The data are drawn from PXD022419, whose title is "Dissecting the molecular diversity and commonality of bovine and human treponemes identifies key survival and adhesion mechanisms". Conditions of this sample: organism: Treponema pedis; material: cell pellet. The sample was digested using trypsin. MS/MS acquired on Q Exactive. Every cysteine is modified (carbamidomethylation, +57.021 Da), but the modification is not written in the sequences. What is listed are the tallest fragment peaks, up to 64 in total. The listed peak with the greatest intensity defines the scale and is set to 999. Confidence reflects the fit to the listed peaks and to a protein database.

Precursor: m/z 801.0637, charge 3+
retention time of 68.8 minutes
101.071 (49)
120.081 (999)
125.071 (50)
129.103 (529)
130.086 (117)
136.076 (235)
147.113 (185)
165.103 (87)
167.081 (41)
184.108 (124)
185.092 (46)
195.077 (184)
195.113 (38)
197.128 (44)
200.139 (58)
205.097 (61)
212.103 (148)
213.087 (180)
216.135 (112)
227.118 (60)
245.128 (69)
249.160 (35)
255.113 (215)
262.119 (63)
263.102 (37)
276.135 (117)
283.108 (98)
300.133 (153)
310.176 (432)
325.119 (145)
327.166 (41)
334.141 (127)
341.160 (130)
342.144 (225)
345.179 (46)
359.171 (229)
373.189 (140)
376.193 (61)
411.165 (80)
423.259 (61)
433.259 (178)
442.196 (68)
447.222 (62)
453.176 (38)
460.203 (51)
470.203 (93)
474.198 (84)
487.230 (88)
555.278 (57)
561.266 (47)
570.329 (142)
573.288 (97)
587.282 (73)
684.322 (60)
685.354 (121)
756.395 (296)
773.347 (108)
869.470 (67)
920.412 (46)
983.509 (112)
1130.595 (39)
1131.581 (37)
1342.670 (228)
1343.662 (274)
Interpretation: NPFQLDSKEPDFNIADFIYK (0.99)
Modifications: none
Bond coverage: 13 of 19
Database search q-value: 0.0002
Order not shown by the fragments: N1-P2, L5-E9, P10-D11
Labelled peaks:
101.071 (49) [Imm-Q]
120.081 (999) [Imm-F]
125.071 (50) [?]
129.103 (529) [y1-18]
130.086 (117) [y1-17]
136.076 (235) [Imm-Y]
147.113 (185) [y1]
165.103 (87) [?]
167.081 (41) [?]
184.108 (124) [a2]
185.092 (46) [internal PD-28]
195.077 (184) [b2-17]
195.113 (38) [?]
197.128 (44) [?]
200.139 (58) [?]
205.097 (61) [?]
212.103 (148) [b2]
213.087 (180) [internal PD]
216.135 (112) [internal SK]
227.118 (60) [?]
245.128 (69) [internal PF]
249.160 (35) [?]
255.113 (215) [?]
262.119 (63) [internal FN]
263.102 (37) [internal DF]
276.135 (117) [internal FQ]
283.108 (98) [?]
300.133 (153) [?]
310.176 (432) [y2]
325.119 (145) [?]
327.166 (41) [internal SKE-18]
334.141 (127) [internal ADF]
341.160 (130) [b3-18]
342.144 (225) [b3-17]
345.179 (46) [internal SKE]
359.171 (229) [b3]
373.189 (140) [internal PFQ]
376.193 (61) [?]
411.165 (80) [?]
423.259 (61) [y3]
433.259 (178) [?]
442.196 (68) [?]
447.222 (62) [internal IADF]
453.176 (38) [?]
460.203 (51) [internal DSKE]
470.203 (93) [b4-17]
474.198 (84) [internal PDFN]
487.230 (88) [b4]
555.278 (57) [?]
561.266 (47) [?]
570.329 (142) [y4]
573.288 (97) [?]
587.282 (73) [internal PDFNI]
684.322 (60) [?]
685.354 (121) [y5]
756.395 (296) [y6]
773.347 (108) [?]
869.470 (67) [y7]
920.412 (46) [?]
983.509 (112) [y8]
1130.595 (39) [y9]
1131.581 (37) [?]
1342.670 (228) [y11]
1343.662 (274) [y11 isotope]